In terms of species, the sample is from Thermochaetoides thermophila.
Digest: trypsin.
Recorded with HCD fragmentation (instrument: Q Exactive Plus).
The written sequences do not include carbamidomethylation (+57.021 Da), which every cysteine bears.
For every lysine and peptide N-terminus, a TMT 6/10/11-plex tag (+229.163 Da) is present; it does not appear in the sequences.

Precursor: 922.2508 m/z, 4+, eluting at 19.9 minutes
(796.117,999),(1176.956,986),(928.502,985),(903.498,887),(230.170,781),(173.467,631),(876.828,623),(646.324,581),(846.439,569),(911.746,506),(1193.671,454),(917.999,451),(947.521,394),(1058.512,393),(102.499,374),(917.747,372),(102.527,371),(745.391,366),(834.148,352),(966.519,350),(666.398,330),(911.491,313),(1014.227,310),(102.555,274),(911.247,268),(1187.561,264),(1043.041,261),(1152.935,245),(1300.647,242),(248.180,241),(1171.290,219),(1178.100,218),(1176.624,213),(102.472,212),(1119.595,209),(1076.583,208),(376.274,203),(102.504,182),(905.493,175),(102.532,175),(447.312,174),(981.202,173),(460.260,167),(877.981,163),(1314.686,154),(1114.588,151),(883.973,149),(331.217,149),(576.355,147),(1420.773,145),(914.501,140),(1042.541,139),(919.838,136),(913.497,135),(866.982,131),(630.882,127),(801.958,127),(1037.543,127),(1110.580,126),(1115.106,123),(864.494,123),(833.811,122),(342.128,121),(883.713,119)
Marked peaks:
376.27: y1
447.31: y2
576.36: y3
903.50: y6
630.88: y7++
666.40: y8++
801.96: y11++
966.52: y14++
1193.67: y16++
796.12: y16+++
833.81: y17+++
876.83: y18+++
1420.77: y20++
947.52: y20+++
981.20: y21+++
1014.23: y22+++
331.22: b1
460.26: b2
646.32: b4
745.39: b5
846.44: b6
1058.51: b8
1187.56: b9
1300.65: b10
877.98: b12++
913.50: b13++
1042.54: b15++
1178.10: b18++
928.50: b20+++
1037.54: b23+++
917.75: p-H2O++++
918.00: p-NH3++++
342.13: int(PDE)
230.17: cleaved tag
834.15: y17+++ iso1
1043.04: b15++ iso1
Proposed sequence: TEADVTPDELPKAEEAAEAKPTEEAK (prob. 0.99)
Mods: only the fixed ones | Elemental formula: C149[13C]16H269N33[15N]4O56 | Monoisotopic mass: 3684.9757 Da | Precursor error: -0.4 ppm | Cleavages seen: 17 of 25 | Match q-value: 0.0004 | Neutral mass: 3684.974 Da